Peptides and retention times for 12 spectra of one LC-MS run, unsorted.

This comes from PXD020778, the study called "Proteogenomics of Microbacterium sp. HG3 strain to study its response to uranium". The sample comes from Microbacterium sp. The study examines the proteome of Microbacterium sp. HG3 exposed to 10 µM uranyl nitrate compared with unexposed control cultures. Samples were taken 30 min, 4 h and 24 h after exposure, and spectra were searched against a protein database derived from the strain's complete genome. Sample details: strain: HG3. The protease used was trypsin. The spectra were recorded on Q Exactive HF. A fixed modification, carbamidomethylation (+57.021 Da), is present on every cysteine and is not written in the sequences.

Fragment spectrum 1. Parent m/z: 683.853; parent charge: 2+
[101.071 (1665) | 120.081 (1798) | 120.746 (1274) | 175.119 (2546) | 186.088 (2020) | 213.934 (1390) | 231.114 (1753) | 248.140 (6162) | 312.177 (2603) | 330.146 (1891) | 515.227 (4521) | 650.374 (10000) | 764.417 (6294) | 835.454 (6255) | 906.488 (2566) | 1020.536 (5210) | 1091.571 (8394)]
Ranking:
- QFANAANPQIHR	0.99
Peak labels: 175.119 [y1], 312.177 [y2], 650.374 [y5], 764.417 [y6], 835.454 [y7], 906.488 [y8], 1020.536 [y9], 1091.571 [y10], 330.146 [b3-NH3], 515.227 [b5-NH3], 101.071 [a1], 248.140 [a2], 186.088 [internal AN], 120.081 [imm F]
Recorded at 15.3 min

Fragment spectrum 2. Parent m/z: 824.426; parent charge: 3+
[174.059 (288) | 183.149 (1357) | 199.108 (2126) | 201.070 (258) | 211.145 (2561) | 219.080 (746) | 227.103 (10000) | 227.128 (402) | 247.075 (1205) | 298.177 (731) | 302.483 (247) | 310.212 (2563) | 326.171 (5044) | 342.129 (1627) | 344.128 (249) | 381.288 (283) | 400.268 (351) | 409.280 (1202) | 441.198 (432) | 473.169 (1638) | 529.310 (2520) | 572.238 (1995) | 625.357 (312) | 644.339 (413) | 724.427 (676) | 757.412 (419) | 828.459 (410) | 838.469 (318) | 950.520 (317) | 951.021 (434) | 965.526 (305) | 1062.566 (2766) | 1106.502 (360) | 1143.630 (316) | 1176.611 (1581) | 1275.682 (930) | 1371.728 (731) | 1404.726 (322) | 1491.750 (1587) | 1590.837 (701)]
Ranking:
- MDPEVPLVVSEVNPHAIDERPK	0.99
Peak labels: 400.268 [y3], 529.310 [y4], 644.339 [y5], 757.412 [y6], 828.459 [y7], 965.526 [y8], 1062.566 [y9], 1176.611 [y10], 1275.682 [y11], 1404.726 [y12], 1491.750 [y13], 1590.837 [y14], 950.520 [y17++], 247.075 [b2], 344.128 [b3], 473.169 [b4], 572.238 [b5], 219.080 [a2], 310.212 [internal VPL], 326.171 [internal PEV], 342.129 [internal DPE], 409.280 [internal VPLV], 441.198 [internal DPEV], 625.357 [internal PLVVSE], 951.021 [y17++ isotope]
Recorded at 65.4 min

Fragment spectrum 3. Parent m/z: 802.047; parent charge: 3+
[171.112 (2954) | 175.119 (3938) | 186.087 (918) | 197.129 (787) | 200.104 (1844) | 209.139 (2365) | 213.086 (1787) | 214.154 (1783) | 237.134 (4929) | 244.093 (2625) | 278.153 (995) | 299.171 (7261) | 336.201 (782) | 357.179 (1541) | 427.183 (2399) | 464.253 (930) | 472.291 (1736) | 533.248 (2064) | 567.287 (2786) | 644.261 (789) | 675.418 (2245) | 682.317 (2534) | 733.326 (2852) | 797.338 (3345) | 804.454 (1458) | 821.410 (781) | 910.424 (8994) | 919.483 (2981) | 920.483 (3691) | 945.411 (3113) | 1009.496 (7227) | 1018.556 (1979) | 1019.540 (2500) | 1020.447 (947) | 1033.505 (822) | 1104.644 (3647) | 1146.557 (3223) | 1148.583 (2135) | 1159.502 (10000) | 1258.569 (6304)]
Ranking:
- RFNDEAPDVDVHVLDDFSTGR	0.99
Peak labels: 175.119 [y1], 567.287 [y5], 682.317 [y6], 797.338 [y7], 910.424 [y8], 1009.496 [y9], 1146.557 [y10], 533.248 [b4], 733.326 [b6], 945.411 [b8], 1159.502 [b10], 1258.569 [b11], 209.139 [internal VH-CO], 213.086 [internal PD], 237.134 [internal VH], 336.201 [internal VHV], 427.183 [internal PDVD]
Recorded at 70.1 min

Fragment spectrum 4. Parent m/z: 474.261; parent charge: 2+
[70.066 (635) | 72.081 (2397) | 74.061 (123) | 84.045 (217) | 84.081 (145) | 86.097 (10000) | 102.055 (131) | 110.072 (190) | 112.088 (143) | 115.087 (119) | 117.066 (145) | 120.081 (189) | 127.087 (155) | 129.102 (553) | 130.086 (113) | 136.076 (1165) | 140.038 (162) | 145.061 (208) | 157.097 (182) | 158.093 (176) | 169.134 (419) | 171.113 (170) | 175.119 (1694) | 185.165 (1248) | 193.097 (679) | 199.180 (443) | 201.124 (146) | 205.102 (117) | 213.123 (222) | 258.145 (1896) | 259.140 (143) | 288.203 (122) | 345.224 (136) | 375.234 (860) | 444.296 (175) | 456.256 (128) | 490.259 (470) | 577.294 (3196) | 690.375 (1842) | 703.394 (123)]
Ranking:
- SGLLSDVTR	0.99
Peak labels: 175.119 [y1], 375.234 [y3], 490.259 [y4], 577.294 [y5], 690.375 [y6], 145.061 [b2], 258.145 [b3], 158.093 [y1-NH3], 259.140 [y2-NH3], 117.066 [a2], 171.113 [internal GL], 201.124 [internal LS], 72.081 [imm V], 74.061 [imm T], 86.097 [imm L/I], 112.088 [imm R-NH3]
Recorded at 43.9 min

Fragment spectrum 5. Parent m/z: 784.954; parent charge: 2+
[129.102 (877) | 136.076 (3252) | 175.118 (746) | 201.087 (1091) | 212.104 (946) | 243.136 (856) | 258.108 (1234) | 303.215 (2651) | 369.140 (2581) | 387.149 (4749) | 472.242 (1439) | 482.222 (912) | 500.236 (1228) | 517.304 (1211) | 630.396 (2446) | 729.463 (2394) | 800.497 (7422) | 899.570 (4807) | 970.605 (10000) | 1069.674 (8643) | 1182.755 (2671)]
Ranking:
- EGAEIVAVAVIVDRK	0.99
Peak labels: 303.215 [y2], 517.304 [y4], 630.396 [y5], 729.463 [y6], 800.497 [y7], 899.570 [y8], 970.605 [y9], 1069.674 [y10], 1182.755 [y11], 258.108 [b3], 387.149 [b4], 500.236 [b5], 129.102 [y1-H2O], 369.140 [b4-H2O], 482.222 [b5-H2O], 472.242 [a5], 201.087 [internal AE], 243.136 [internal EI]
Recorded at 68.7 min

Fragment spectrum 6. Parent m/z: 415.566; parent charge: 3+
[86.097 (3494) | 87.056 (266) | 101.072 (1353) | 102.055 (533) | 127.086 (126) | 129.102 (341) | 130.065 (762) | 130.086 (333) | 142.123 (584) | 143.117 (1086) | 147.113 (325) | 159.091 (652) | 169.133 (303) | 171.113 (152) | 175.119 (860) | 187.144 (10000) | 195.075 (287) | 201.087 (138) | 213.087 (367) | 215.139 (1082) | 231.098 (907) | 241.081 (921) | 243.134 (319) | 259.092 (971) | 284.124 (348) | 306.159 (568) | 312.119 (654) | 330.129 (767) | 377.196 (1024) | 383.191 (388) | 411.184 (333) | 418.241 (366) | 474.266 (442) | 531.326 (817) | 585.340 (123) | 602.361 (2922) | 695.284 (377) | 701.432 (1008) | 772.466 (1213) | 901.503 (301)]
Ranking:
- TIEEAVAIRDK	0.99
Peak labels: 147.113 [y1], 418.241 [y3], 531.326 [y4], 602.361 [y5], 701.432 [y6], 772.466 [y7], 901.503 [y8], 215.139 [b2], 129.102 [y1-H2O], 130.086 [y1-NH3], 585.340 [y5-NH3], 187.144 [a2], 143.117 [internal AV-CO], 171.113 [internal AV], 201.087 [internal EA], 231.098 [internal EE-CO], 241.081 [internal EE-H2O], 243.134 [internal IE], 259.092 [internal EE], 312.119 [internal EEA-H2O], 330.129 [internal EEA], 86.097 [imm L/I], 102.055 [imm E]
Recorded at 25.1 min

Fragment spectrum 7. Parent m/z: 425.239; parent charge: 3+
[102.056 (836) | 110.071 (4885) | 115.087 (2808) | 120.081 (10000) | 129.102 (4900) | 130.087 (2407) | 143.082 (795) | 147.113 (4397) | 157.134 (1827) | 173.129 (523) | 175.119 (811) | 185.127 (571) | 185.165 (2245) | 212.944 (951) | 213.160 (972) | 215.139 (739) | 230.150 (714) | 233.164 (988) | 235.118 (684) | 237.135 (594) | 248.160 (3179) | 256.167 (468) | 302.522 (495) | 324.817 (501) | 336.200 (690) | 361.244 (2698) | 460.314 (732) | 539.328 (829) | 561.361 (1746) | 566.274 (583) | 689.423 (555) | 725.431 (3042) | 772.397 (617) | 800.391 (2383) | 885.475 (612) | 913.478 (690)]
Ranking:
- AALEEAGATVTLK	0.98
Peak labels: 147.113 [y1], 361.244 [y3], 460.314 [y4], 561.361 [y5], 689.423 [y7], 143.082 [b2], 256.167 [b3], 129.102 [y1-H2O], 130.087 [y1-NH3], 115.087 [a2], 102.056 [imm E]
Recorded at 43.7 min

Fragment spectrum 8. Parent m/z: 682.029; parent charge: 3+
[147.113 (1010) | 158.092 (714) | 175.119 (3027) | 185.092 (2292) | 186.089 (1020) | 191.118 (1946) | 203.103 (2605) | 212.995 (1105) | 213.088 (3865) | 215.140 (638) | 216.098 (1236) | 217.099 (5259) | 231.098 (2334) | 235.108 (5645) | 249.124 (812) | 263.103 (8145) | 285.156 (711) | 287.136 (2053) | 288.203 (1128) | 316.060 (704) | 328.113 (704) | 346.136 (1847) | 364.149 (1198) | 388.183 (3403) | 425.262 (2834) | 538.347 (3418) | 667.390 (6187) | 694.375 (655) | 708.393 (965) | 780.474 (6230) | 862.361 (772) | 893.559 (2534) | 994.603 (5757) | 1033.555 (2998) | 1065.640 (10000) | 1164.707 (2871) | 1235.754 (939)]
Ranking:
- FDTETTNAVATLIELHLR	0.99
Peak labels: 175.119 [y1], 288.203 [y2], 425.262 [y3], 538.347 [y4], 667.390 [y5], 780.474 [y6], 893.559 [y7], 994.603 [y8], 1065.640 [y9], 1164.707 [y10], 1235.754 [y11], 263.103 [b2], 364.149 [b3], 158.092 [y1-NH3], 346.136 [b3-H2O], 862.361 [b8-H2O], 235.108 [a2], 185.092 [internal TT-H2O], 186.089 [internal NA], 203.103 [internal TT], 213.088 [internal TE-H2O], 215.140 [internal TL], 216.098 [internal TN], 231.098 [internal TE], 285.156 [internal NAV], 287.136 [internal TNA], 388.183 [internal TTNA]
Recorded at 102.4 min

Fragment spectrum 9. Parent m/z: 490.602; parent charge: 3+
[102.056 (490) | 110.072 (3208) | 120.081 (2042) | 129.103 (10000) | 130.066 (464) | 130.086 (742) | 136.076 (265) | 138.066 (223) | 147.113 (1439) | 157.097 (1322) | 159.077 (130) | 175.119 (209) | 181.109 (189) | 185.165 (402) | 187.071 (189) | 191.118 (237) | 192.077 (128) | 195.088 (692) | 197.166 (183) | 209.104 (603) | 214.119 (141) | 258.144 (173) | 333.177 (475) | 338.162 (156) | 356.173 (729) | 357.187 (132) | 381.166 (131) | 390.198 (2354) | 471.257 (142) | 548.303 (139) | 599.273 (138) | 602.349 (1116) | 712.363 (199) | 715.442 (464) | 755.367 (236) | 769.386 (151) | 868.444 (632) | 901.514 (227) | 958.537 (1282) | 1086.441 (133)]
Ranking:
- GVFAHGWLLVGGEK	0.99
Peak labels: 147.113 [y1], 333.177 [y3], 390.198 [y4], 602.349 [y6], 715.442 [y7], 901.514 [y8], 958.537 [y9], 548.303 [y10++], 157.097 [b2], 755.367 [b7], 868.444 [b8], 130.086 [y1-NH3], 258.144 [y2-H2O], 130.066 [y2-NH3++], 471.257 [y5-H2O], 129.103 [a2], 159.077 [internal GE-CO], 181.109 [internal AH-CO], 187.071 [internal GE], 195.088 [internal HG], 209.104 [internal AH], 214.119 [internal VGG], 356.173 [internal FAH], 381.166 [internal HGW], 102.056 [imm E], 110.072 [imm H], 120.081 [imm F]
Recorded at 72.6 min

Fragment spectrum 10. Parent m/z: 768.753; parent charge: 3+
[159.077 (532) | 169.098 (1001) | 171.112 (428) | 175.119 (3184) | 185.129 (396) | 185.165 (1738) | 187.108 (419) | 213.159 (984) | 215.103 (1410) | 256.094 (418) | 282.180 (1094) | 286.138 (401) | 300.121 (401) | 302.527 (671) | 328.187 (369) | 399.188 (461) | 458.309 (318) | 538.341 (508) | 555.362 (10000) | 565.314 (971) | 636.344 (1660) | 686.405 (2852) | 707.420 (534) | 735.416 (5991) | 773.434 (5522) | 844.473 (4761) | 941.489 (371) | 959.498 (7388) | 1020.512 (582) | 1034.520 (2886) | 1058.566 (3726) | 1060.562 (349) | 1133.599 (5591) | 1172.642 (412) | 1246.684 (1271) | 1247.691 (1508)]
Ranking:
- GITNLHVPSDVIVDASMPALVR	0.99
Peak labels: 175.119 [y1], 458.309 [y4], 555.362 [y5], 686.405 [y6], 773.434 [y7], 844.473 [y8], 959.498 [y9], 1058.566 [y10], 171.112 [b2], 636.344 [b6], 735.416 [b7], 1034.520 [b10], 1133.599 [b11], 1246.684 [b12], 538.341 [y5-NH3], 941.489 [y9-H2O], 707.420 [a7], 159.077 [internal AS], 169.098 [internal PA], 185.129 [internal AL], 185.165 [internal VI-CO], 187.108 [internal DV-CO], 213.159 [internal VI], 215.103 [internal DV], 282.180 [internal PAL], 286.138 [internal VDA], 300.121 [internal PSD], 328.187 [internal DVI], 399.188 [internal VPSD], 1247.691 [b12 isotope]
Recorded at 90.2 min

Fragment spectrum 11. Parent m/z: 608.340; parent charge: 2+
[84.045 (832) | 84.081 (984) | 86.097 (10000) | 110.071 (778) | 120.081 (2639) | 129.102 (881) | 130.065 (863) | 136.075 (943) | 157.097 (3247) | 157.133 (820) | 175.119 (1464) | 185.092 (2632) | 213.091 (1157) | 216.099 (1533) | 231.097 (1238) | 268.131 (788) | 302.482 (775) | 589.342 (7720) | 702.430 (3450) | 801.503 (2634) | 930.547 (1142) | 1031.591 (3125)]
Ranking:
- SPTEVLPLFGR	0.99
Peak labels: 175.119 [y1], 589.342 [y5], 702.430 [y6], 801.503 [y7], 930.547 [y8], 1031.591 [y9], 185.092 [b2], 268.131 [b3-H2O], 157.097 [a2], 231.097 [internal TE], 84.045 [imm E-H2O], 86.097 [imm L/I], 120.081 [imm F]
Recorded at 79.8 min

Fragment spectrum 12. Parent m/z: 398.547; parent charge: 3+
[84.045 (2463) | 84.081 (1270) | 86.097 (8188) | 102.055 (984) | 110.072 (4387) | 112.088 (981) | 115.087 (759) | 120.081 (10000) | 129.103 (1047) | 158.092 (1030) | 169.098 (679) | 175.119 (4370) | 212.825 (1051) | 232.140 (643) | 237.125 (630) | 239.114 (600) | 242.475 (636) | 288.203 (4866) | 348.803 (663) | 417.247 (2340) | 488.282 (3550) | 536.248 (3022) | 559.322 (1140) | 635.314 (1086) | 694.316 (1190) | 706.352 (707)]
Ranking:
- TYRDVAAELR	0.99
Peak labels: 175.119 [y1], 288.203 [y2], 417.247 [y3], 488.282 [y4], 559.322 [y5], 536.248 [b4], 635.314 [b5], 706.352 [b6], 158.092 [y1-NH3], 237.125 [a2], 84.045 [imm E-H2O], 86.097 [imm L/I], 102.055 [imm E], 112.088 [imm R-NH3]
Recorded at 28.4 min